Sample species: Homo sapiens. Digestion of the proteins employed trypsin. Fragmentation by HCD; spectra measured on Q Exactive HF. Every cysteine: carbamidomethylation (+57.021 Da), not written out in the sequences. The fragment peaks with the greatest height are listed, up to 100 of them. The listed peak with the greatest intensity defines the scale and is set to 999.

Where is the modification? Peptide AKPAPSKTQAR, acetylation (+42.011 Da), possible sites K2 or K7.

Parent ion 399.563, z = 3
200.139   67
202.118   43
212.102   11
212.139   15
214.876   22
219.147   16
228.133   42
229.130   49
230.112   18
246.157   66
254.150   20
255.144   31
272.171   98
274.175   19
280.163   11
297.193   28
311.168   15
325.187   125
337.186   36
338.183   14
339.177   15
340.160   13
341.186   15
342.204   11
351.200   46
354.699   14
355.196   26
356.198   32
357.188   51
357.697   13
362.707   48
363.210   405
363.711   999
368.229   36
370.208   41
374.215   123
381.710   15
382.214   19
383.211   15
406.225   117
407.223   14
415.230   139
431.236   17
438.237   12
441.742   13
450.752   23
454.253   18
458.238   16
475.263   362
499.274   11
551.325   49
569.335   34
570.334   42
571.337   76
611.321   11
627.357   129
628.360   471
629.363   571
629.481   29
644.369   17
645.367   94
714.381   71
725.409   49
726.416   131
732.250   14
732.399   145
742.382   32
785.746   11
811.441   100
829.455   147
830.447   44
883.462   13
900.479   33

For y7++ at 415.230, y6 at 732.399 and y7 at 829.455, K7 gives a match and placement on K2 gives none. K7 bears the modification, and the peptide is AKPAPSK[+42.0106]TQAR.

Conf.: 99%
Annotation:
- 246.157: y2
- 374.215: y3
- 475.263: y4
- 645.367: y5
- 732.399: y6
- 829.455: y7
- 415.230: y7++
- 900.479: y8
- 450.752: y8++
- 499.274: y9++
- 200.139: b2
- 297.193: b3
- 368.229: b4
- 229.130: y2-NH3
- 357.188: y3-NH3
- 458.238: y4-NH3
- 627.357: y5-H2O
- 714.381: y6-H2O
- 357.697: y6-H2O++
- 811.441: y7-H2O
- 406.225: y7-H2O++
- 883.462: y8-NH3
- 441.742: y8-H2O++
- 280.163: b3-NH3
- 351.200: b4-NH3
- 337.186: internal-PSK[+42.0106]-H2O
- 355.196: internal-PSK[+42.0106]